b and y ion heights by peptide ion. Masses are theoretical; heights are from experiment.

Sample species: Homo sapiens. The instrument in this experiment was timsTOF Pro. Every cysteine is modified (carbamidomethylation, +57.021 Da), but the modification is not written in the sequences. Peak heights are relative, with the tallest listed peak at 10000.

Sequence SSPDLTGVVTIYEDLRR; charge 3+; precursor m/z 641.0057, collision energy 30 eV
582.822;5972 = y9++
660.867;7515 = y11++
711.391;8726 = y12++
767.933;5972 = y13++
825.446;4294 = y14++
851.437;2617 = y6+
873.949;10000 = b16++
873.973;7651 = y15++
1164.637;4832 = y9+

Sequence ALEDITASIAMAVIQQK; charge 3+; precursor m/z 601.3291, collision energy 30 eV
429.198;6484 = b4+
516.314;5312 = y4+
542.282;3984 = b5+
615.382;7109 = y5+
643.330;703 = b6+
686.420;5000 = y6+
714.367;6250 = b7+
801.399;3047 = b8+
817.460;7891 = y7+
888.497;10000 = y8+
985.520;5391 = b10+
1159.650;8047 = y11+

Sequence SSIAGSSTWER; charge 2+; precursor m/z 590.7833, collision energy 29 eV
288.155;5972 = b3+
304.162;7451 = y2+
359.193;604 = b4+
490.241;7451 = y3+
590.278;9600 = b7+
591.289;9062 = y4+
678.321;806 = y5+
691.326;3289 = b8+
765.353;4497 = y6+
822.374;2349 = y7+
893.411;10000 = y8+

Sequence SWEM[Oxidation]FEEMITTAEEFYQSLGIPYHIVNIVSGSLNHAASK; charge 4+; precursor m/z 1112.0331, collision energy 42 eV
234.145;6787 = y2+
274.119;3472 = b2+
305.182;3005 = y3+
376.219;6890 = y4+
403.161;6426 = b3+
442.733;5493 = y9++
486.249;2020 = y10++
513.278;4353 = y5+
535.783;6582 = y11++
550.197;3730 = b4+
627.321;6372 = y6+
649.347;6270 = y13++
697.265;7461 = b5+
740.405;4353 = y7+
823.952;4766 = y16++
826.308;2849 = b6+
827.437;3523 = y8+
884.458;2695 = y9+
954.010;2228 = y18++
955.350;9741 = b7+
971.490;6372 = y10+
1010.552;4766 = y19++
1039.063;10000 = y20++
1070.559;3367 = y11+
1086.391;3420 = b8+
1095.605;5493 = y21++
1139.121;9639 = y22++
1183.643;933 = y12+
1199.475;2695 = b9+
1203.150;5234 = y23++
1284.682;6113 = y24++
1297.686;3989 = y13+
1300.522;3628 = b10+
1422.738;2332 = y26++
1487.259;725 = y27++
1509.838;2747 = y15+
1522.777;3057 = y28++
1601.650;1658 = b13+

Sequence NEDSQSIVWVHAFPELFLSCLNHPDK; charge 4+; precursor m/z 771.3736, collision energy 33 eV
244.093;6987 = b2+
359.120;2898 = b3+
359.193;10000 = y3+
446.152;3467 = b4+
496.251;4717 = y4+
610.294;3352 = y5+
723.378;511 = y6+
785.390;1648 = y13++
858.924;4148 = y14++
873.395;3467 = b8+
883.409;4944 = y7+
894.443;9604 = y15++
962.972;3523 = y16++
970.441;2386 = y8+
1057.023;4944 = b18++
1105.546;5342 = y18++
1155.080;2954 = y19++

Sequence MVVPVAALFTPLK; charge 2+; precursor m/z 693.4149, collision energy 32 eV
231.116;4377 = b2+
330.185;10000 = b3+
357.250;3096 = y3+
427.237;320 = b4+
458.297;2668 = y4+
526.306;3914 = b5+
597.343;4485 = b6+
605.366;3630 = y5+
718.450;2242 = y6+
789.487;4663 = y7+
860.524;4341 = y8+
928.532;1103 = b9+
959.592;1494 = y9+
1029.580;2170 = b10+
1056.645;8076 = y10+
1155.714;1957 = y11+

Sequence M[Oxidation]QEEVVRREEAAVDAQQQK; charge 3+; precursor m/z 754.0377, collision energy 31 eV
276.101;7280 = b2+
587.288;4675 = b9++
602.326;4143 = y5+
717.353;2544 = y6+
829.894;10000 = b14++
928.485;5327 = y16++
993.471;2959 = b17++
1057.500;4319 = b18++

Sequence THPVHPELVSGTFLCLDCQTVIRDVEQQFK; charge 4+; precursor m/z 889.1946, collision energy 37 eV
239.114;6235 = b2+
286.651;6460 = b5++
294.181;4551 = y2+
340.174;6123 = y5++
399.698;5957 = b7++
422.240;4551 = y3+
447.222;9155 = y7++
456.240;6069 = b8++
505.775;9043 = b9++
549.291;6348 = b10++
550.298;4326 = y4+
572.294;5059 = b5+
577.801;5225 = b11++
628.325;9102 = b12++
679.341;5898 = y5+
681.872;7021 = y11++
701.859;10000 = b13++
758.401;5337 = b14++
798.389;3315 = b7+
825.917;7358 = y13++
838.417;3821 = b15++
883.431;4607 = y14++
893.436;2642 = y7+
894.959;5059 = b16++
911.473;1798 = b8+
939.973;6685 = y15++
952.472;2866 = b17++
1010.542;3540 = b9+
1019.988;6797 = y16++
1049.537;1854 = y8+
1076.530;6182 = y17++
1150.064;5225 = y18++
1154.595;3315 = b11+
1200.588;3372 = y19++
1229.099;6406 = y20++
1255.643;3540 = b12+
1272.615;5845 = y21++
1378.691;3540 = y23++

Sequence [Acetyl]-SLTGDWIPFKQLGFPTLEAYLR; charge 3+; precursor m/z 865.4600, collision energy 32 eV
401.203;988 = b4+
702.309;1085 = b6+
815.393;1270 = b7+
865.451;10000 = b15++
865.478;944 = y7+
890.493;723 = y15++
912.446;706 = b8+
947.035;1190 = y16++
1040.075;1914 = y17++

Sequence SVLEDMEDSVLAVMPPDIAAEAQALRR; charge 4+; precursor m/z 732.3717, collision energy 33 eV
544.261;8418 = b5+
549.823;2971 = y10++
704.389;5991 = y13++
769.909;10000 = y14++
854.962;3464 = y16++
961.038;6289 = y18++
1004.554;5098 = y19++
1006.403;3218 = b9+

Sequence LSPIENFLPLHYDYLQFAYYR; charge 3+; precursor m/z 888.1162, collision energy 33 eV
411.260;2515 = b4+
424.208;10000 = y6++
540.303;4851 = b5+
572.283;2935 = y4+
719.351;5327 = y5+
769.857;8203 = y11++
770.396;5449 = b13++
801.414;6050 = b7+
847.410;3892 = y6+
851.927;4971 = b14++
874.925;5269 = y13++
914.498;5508 = b8+
931.467;3833 = y14++
972.499;4851 = b16++
1005.001;3953 = y15++
1062.023;7188 = y16++
1126.544;5811 = y17++
1231.613;3533 = y19++
1238.584;539 = y9+
1401.647;2695 = y10+

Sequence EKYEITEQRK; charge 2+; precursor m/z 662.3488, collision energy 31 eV
303.214;221 = y2+
421.208;181 = b3+
431.272;343 = y3+
550.251;250 = b4+
560.315;210 = y4+
661.363;227 = y5+
663.335;10000 = b5+
774.447;475 = y6+
893.425;40 = b7+
903.489;343 = y7+
1066.553;265 = y8+